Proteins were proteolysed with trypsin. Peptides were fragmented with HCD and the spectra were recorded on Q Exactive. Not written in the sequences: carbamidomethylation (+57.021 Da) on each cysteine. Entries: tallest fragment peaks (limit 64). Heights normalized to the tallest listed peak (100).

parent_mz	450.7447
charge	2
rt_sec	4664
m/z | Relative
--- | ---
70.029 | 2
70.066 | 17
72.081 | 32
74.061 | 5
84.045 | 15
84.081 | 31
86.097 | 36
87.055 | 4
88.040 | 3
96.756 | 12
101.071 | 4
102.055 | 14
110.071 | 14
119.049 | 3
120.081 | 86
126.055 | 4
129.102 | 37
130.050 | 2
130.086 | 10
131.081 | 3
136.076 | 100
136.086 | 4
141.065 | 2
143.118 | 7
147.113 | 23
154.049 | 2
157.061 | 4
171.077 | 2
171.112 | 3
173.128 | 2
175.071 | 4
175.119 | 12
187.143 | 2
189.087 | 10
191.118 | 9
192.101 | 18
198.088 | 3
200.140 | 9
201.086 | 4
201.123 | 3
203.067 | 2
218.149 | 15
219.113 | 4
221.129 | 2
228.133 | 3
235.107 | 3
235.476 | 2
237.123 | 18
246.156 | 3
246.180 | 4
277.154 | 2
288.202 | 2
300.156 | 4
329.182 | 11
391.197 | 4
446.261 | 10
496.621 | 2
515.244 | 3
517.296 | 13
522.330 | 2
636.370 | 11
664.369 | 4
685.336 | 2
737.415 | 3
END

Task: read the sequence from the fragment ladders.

Neutral mass 899.475 Da (precursor m/z 450.7447, 2+).

The y ladder begins at 19.018 (water plus a proton) and is read from the C-terminus:
y1 147.113: +128.095 = K
y2 246.180: +99.067 = V
y4 522.330: +276.150 = maybe L/I + Y; order not shown
y5 636.370: +114.040 = N
y6 737.415: +101.045 = T
The gap from the last y ion to the whole peptide (MH+) is 163.07, which corresponds to Y

Partial sequence: YTN<gap 276.150>VK.

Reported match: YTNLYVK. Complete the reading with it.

Gap 276.150 -> LY (276.147)
Calculated mass 899.475 Da; observed 899.475 Da.

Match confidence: fairly high
Identified fragments: 72.081 is V immonium | 74.061 is T immonium | 84.081 is K-NH3 immonium | 86.097 is L/I immonium | 87.055 is N immonium | 129.102 is y1-H2O | 130.086 is y1-NH3 | 136.076 is Y immonium | 147.113 is y1 | 237.123 is a2 | 246.180 is y2 | 329.182 is int TNL | 391.197 is int NLY | 522.330 is y4 | 636.370 is y5 | 737.415 is y6